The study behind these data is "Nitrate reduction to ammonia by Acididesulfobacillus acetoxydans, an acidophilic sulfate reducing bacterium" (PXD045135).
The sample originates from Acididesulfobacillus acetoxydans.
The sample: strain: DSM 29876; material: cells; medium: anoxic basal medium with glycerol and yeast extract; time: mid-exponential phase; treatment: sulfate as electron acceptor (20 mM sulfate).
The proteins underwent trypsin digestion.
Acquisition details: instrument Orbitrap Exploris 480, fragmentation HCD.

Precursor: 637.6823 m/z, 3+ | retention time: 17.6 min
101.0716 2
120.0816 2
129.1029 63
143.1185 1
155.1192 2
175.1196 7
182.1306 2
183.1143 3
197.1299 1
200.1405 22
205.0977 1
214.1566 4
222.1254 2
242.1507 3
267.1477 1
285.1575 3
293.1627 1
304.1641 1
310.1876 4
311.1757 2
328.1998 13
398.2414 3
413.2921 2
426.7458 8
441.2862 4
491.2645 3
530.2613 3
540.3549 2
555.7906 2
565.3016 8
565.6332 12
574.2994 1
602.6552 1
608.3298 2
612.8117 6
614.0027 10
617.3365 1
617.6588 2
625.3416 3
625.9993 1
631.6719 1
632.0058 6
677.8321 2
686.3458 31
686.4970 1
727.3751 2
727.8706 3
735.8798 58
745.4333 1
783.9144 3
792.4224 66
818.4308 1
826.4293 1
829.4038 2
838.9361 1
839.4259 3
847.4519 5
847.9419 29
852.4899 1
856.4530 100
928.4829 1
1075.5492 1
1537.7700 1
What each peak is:
- 856.4530: y14²⁺
- 792.4224: y13²⁺
- 735.8798: y12²⁺
- 686.3458: y11²⁺
- 847.9419: y14-NH3²⁺
- 200.1405: b2
- 328.1998: b3
- 614.0027: y15³⁺
- 426.7458: y7²⁺
- 175.1196: y1
- 612.8117: y10²⁺
- 632.0058: precursor-NH3³⁺
- 847.4519: y14-H2O²⁺
- 310.1876: b3-H2O
- 441.2862: b4
- 214.1566: QI-CO internal
- 491.2645: y8²⁺
- 183.1143: b2-NH3
- 625.3416: y5
- 783.9144: y13-NH3²⁺
- 242.1507: QI internal
- 101.0716: imm. Q
- 677.8321: y11-NH3²⁺
- 555.7906: y9²⁺
- 540.3549: b5
- 413.2921: a4
- 311.1757: b3-NH3
- 182.1306: b2-H2O
- 120.0816: imm. F
- 631.6719: precursor-H2O³⁺
- 852.4899: y7
- 304.1641: y2
Peptide call: AKQIVFNEEARHALER
Certainty: very high, 99%
Elemental formula: C83H135N27O25
Monoisotopic mass: 1910.0122 Da
Error: +6.7 ppm
Bond coverage: 12 of 15
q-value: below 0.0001
From protein: Chaperonin GroEL (groEL, A0A8S0XW11)
Organism: Acididesulfobacillus acetoxydans
Order not fixed by the main ion series: A10-R11, H12-L14
Further peaks fit a co-eluting peptide: KAFVLADPEER/2 at m/z 637.84, with y4 530.2613, b7 745.4333, y7 829.4038, y8 928.4829, y9 1075.5492